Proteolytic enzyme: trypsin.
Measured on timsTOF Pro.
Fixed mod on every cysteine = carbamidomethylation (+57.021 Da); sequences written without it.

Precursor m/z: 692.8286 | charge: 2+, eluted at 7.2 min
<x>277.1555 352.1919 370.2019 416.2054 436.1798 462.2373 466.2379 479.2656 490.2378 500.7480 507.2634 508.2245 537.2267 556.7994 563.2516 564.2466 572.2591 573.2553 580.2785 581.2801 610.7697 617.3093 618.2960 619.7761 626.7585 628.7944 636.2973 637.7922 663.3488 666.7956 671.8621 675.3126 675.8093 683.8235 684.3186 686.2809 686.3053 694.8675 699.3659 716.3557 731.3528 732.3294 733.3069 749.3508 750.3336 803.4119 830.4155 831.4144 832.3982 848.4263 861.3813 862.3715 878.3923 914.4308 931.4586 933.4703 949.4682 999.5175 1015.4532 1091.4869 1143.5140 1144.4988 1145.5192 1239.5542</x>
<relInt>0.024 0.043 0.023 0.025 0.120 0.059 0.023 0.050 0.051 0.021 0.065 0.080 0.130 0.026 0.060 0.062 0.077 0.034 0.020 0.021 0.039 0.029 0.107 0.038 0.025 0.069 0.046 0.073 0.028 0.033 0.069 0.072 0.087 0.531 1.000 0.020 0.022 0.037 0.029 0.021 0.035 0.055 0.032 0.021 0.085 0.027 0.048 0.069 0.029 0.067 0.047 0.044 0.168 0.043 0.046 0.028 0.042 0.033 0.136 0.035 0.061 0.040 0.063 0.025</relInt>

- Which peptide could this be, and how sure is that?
  QLQHQNVTCEK, 99%

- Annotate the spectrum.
  352.1919  b3-H2O
370.2019  b3
416.2054  b7-NH3^2
436.1798  y3
466.2379  b8-H2O^2
479.2656  a4
490.2378  b4-NH3
507.2634  b4
508.2245  y8^2
537.2267  y4
563.2516  y9-H2O^2
572.2591  y9^2
610.7697  b10-H2O^2
617.3093  b5-H2O
618.2960  b5-NH3
619.7761  b10^2
628.7944  y10^2
636.2973  y5
683.8235  prec-H2O^2
684.3186  prec-NH3^2
731.3528  b6-H2O
732.3294  b6-NH3
733.3069  y6-NH3
749.3508  b6
750.3336  y6
830.4155  b7-H2O
831.4144  b7-NH3
848.4263  b7
861.3813  y7-NH3
878.3923  y7
931.4586  b8-H2O
949.4682  b8
1015.4532  y8
1091.4869  b9-H2O
1143.5140  y9
1239.5542  y10-NH3

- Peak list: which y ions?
  y3, y4, y5, y6, y7, y8, y9 and y10.